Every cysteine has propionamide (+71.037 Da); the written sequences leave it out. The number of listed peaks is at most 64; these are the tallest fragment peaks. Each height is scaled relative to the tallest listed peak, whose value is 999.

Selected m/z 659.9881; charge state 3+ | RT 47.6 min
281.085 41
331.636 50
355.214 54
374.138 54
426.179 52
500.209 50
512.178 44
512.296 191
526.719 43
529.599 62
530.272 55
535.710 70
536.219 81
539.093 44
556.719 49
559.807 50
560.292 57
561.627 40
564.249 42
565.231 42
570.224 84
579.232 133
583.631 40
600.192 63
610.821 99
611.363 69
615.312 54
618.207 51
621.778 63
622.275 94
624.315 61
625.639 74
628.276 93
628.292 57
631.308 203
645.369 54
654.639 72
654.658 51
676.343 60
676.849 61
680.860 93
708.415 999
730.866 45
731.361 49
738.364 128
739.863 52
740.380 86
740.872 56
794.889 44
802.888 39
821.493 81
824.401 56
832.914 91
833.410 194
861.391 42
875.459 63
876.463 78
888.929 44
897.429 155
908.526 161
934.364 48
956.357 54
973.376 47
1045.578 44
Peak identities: {"y4": 512.296, "y5 +V": 611.363, "y6 +P": 708.415, "y7 +I": 821.493, "y8 +S": 908.526, "y9 +H": 1045.578, "y12++ +QMC": 739.863, "y13++ +W": 832.914, "y14++ +E": 897.429, "b4": 500.209, "b5 +Q": 628.276, "b8++ +MCH": 535.710, "b9++ +S": 579.232, "y12-H2O++": 730.866, "y12-NH3++": 731.361, "y13-NH3++": 824.401, "y14-NH3++": 888.929, "b9-H2O++": 570.224}
Possible peptides:
- SPEWQMCHSIPVSHIR: confident, 99%
Modifications: only the fixed ones | Formula: C86H132N26O24S2 | Error: +3.8 ppm | Explained intensity: 45% | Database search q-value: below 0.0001 | Protein: RasGAP-activating-like protein 1 (RASAL1, O95294) | Position in protein: 605-620

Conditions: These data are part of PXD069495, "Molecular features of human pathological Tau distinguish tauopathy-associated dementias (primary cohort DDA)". Material from Homo sapiens was analysed. Experimental condition: material: cerebral cortex; clinical group: chronic traumatic encephalopathy; extract: sarkosyl-insoluble fraction. The digest was prepared with trypsin. Instrument for these spectra: timsTOF Pro.